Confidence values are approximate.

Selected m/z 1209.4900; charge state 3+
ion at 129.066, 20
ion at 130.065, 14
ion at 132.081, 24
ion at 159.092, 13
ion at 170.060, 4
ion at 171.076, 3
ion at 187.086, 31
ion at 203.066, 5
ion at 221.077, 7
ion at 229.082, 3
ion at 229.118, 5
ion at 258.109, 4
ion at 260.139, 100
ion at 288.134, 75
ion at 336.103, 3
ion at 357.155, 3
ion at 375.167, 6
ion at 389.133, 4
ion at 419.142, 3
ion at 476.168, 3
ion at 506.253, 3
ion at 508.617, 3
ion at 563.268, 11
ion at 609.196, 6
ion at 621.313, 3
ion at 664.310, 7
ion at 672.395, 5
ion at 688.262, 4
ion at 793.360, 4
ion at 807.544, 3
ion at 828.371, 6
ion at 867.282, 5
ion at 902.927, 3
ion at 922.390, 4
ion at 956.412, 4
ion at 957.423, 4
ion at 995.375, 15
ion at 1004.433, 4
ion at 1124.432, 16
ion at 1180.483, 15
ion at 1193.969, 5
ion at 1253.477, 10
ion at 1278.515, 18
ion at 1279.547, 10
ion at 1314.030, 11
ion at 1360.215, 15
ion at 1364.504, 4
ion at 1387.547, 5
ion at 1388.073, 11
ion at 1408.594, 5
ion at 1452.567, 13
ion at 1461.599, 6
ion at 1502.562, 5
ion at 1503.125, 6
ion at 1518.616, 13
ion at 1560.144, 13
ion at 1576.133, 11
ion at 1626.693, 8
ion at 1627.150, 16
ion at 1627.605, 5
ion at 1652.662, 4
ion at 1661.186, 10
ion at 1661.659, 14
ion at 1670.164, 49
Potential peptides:
1. TWSTDDFFAGLREEGEDSMAQEEKEETGDDSD - high, 99%
Mods: none
Elemental formula: C149H216N38O66S
Mass error: +1.3 ppm
Bond coverage: 17 of 31
Protein match: WD repeat-containing protein 55 (WDR55, Q9H6Y2)
Protein's organism: Homo sapiens
Precursor neutral mass: 3625.448 Da
Fragment ions:
ion	m/z
y2	221.077
y3	336.103
y6	609.196
y8	867.282
y9	995.375
y10	1124.432
y11	1253.477
y13	1452.567
y23^2	1278.515
y24^2	1314.030
y25^2	1387.547
y27^2	1518.616
y28^2	1576.133
y30^2	1670.164
b2	288.134
b3	375.167
b14^2	828.371
b27^2	1560.144
y2-H2O	203.066
y12-NH3	1364.504
y30-H2O^2	1661.186
y30-NH3^2	1661.659
b3-H2O	357.155
b6-H2O	688.262
a2	260.139
AG internal	129.066
QE internal	258.109
GEDS internal	389.133
STDD internal	419.142
imm W	159.092

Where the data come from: Derived from Homo sapiens. MS/MS fragmentation: HCD.